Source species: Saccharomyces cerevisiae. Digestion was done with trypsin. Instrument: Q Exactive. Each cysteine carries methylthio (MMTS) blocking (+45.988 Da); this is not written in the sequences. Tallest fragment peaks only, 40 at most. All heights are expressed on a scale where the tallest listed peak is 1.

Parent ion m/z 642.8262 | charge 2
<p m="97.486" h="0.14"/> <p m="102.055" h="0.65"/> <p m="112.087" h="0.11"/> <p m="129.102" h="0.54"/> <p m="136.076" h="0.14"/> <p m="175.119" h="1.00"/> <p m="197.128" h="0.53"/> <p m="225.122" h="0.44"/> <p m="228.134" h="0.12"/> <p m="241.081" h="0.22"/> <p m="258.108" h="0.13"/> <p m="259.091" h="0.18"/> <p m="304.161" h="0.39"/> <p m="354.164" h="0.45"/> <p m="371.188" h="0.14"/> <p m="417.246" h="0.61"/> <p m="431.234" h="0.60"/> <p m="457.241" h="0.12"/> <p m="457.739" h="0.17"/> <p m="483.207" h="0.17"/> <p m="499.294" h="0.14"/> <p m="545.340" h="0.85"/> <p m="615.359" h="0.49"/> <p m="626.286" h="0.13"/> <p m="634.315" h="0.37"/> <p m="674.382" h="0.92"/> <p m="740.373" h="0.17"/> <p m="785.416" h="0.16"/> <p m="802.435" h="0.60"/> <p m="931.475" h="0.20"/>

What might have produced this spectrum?
[Gln->pyro-Glu]-QLEEQEKLER
Confidence in the match: 0.99

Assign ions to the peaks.
102.055 = Imm-E, 112.087 = Imm-R-NH3, 175.119 = y1, 197.128 = a2, 225.122 = b2, 241.081 = internal-EE-H2O, 258.108 = internal-EQ, 259.091 = internal-EE, 304.161 = y2, 354.164 = b3, 417.246 = y3, 457.241 = y7-H2O++, 457.739 = y7-NH3++, 483.207 = b4, 545.340 = y4, 634.315 = prec-NH3++, 674.382 = y5, 785.416 = y6-NH3, 802.435 = y6, 931.475 = y7